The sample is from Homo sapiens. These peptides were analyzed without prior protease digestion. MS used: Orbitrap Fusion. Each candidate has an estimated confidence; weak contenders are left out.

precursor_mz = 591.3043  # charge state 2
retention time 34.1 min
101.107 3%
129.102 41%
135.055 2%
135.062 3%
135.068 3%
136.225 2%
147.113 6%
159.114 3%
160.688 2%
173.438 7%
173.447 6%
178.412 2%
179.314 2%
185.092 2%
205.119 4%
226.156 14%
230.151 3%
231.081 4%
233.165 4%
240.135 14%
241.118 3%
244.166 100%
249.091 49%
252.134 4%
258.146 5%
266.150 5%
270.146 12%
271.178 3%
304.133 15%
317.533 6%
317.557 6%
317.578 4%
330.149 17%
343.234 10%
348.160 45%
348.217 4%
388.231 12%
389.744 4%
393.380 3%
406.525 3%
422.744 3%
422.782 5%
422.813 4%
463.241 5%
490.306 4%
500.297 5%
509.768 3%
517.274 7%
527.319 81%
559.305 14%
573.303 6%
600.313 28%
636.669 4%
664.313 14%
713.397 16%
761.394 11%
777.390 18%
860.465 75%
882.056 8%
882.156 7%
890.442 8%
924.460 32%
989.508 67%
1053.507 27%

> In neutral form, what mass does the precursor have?
1180.594 Da = 2 × (m/z − 1.00728).

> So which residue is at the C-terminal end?
V (valine).

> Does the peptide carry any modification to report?
Yes, it has oxidation on M5.

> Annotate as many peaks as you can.
y3 388.231, y4 517.274, y5 664.313, y6 777.390, y7 924.460, y8 1053.507, b2 258.146, y5-64 600.313, y6-64 713.397, y7-64 860.465, y8-64 989.508, b2-18 240.135, b2-17 241.118, a1 101.107, a2 230.151, p-64(2+) 559.305

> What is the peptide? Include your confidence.
KEFLM(+15.99)ENRV (99%)

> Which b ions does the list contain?
b2.

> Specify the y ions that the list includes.
y3, y4, y5, y6, y7 and y8.

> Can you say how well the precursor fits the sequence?
From the calculated m/z, 591.3028, an error of +2.5 ppm follows.

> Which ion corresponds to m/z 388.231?
Identity of m/z 388.231: y3 - the last 3 residues (NRV), charge 1+.